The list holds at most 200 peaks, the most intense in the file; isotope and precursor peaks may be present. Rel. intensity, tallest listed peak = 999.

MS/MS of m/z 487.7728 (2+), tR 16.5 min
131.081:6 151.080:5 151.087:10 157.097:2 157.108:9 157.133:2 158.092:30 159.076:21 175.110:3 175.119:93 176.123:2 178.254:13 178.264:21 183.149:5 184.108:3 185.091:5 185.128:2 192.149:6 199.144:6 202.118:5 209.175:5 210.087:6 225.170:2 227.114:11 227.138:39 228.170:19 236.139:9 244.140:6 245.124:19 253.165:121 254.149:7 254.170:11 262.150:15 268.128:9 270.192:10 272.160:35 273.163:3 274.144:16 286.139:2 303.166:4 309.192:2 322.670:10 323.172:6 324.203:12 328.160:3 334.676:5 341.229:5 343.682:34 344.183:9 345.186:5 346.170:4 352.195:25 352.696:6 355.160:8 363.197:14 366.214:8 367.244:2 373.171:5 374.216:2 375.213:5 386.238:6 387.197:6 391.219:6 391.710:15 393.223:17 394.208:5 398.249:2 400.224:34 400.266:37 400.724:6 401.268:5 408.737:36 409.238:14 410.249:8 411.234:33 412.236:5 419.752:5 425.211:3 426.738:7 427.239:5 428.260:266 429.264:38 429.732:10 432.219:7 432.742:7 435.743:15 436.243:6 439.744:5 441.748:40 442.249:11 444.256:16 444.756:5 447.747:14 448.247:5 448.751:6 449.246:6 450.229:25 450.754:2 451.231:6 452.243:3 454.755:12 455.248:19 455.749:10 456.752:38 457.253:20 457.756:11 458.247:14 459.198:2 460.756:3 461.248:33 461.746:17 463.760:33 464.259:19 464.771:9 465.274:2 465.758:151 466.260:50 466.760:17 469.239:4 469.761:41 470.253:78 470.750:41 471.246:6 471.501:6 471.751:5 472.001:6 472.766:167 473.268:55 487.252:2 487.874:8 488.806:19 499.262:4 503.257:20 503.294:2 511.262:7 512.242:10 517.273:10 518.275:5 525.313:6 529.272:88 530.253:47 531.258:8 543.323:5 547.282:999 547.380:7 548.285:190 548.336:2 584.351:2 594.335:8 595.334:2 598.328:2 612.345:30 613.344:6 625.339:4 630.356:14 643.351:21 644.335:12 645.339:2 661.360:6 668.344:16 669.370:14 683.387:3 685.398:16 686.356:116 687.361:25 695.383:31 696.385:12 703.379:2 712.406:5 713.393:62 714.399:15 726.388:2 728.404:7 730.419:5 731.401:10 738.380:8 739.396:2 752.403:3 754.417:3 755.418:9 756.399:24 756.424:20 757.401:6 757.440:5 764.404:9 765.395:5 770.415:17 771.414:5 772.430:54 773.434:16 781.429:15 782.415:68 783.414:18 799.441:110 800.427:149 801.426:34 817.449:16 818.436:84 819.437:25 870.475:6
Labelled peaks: {"175.119": "y1", "262.150": "y2", "363.197": "y3", "450.229": "y4", "547.282": "y5", "274.144": "y5^2", "703.379": "y6", "352.195": "y6^2", "408.737": "y7^2", "444.256": "y8^2", "159.076": "b2", "272.160": "b3", "428.260": "b4", "525.313": "b5", "612.345": "b6", "713.393": "b7", "800.427": "b8", "157.108": "y1-H2O", "158.092": "y1-NH3", "244.140": "y2-H2O", "245.124": "y2-NH3", "345.186": "y3-H2O", "346.170": "y3-NH3", "432.219": "y4-H2O", "529.272": "y5-H2O", "530.253": "y5-NH3", "686.356": "y6-NH3", "343.682": "y6-NH3^2", "799.441": "y7-NH3", "400.224": "y7-NH3^2", "870.475": "y8-NH3", "435.743": "y8-NH3^2", "254.149": "b3-H2O", "410.249": "b4-H2O", "411.234": "b4-NH3", "594.335": "b6-H2O", "695.383": "b7-H2O", "782.415": "b8-H2O", "391.710": "b8-H2O^2", "131.081": "a2", "400.266": "a4", "584.351": "a6", "685.398": "a7", "772.430": "a8", "157.097": "internal PS-CO", "157.133": "internal AL-CO", "185.091": "internal PS", "185.128": "internal AL", "268.128": "internal PST-H2O", "270.192": "internal LR", "286.139": "internal PST", "341.229": "internal ALR", "367.244": "internal LRP", "373.171": "internal PSTS", "176.123": "y1+i", "273.163": "b3+i", "344.183": "y6-NH3^2+i", "352.696": "y6^2+i", "400.724": "y7-NH3^2+i", "401.268": "a4+i", "409.238": "y7^2+i", "412.236": "b4-NH3+i", "429.264": "b4+i", "436.243": "y8-NH3^2+i", "444.756": "y8^2+i", "451.231": "y4+i", "531.258": "y5-NH3+i", "548.285": "y5+i", "595.334": "b6-H2O+i", "613.344": "b6+i", "687.361": "y6-NH3+i", "696.385": "b7-H2O+i", "714.399": "b7+i", "773.434": "a8+i", "783.414": "b8-H2O+i", "801.426": "b8+i"}
Best hit: SALRPSTSR
Posterior probability: 0.99
Molecular formula: C39H71N15O14
Monoisotopic mass: 973.5305 Da
Precursor mass error: +0.6 ppm
Matched intensity: 62%
Bond coverage: 8 of 8
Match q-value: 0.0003
From protein: Vimentin (VIM, P08670)
Residues: 42-50
Organism: Homo sapiens
Stretches of unproven order: none

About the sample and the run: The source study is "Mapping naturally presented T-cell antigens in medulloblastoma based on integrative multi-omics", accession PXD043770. The sample was taken from Homo sapiens. Conditions of this sample: material: brain tumor tissue; clinical group: medulloblastoma; extract: HLA class I immunoprecipitation (W6/32). No protease digestion was performed before the peptides were measured. Measured on Orbitrap Fusion Lumos (CID).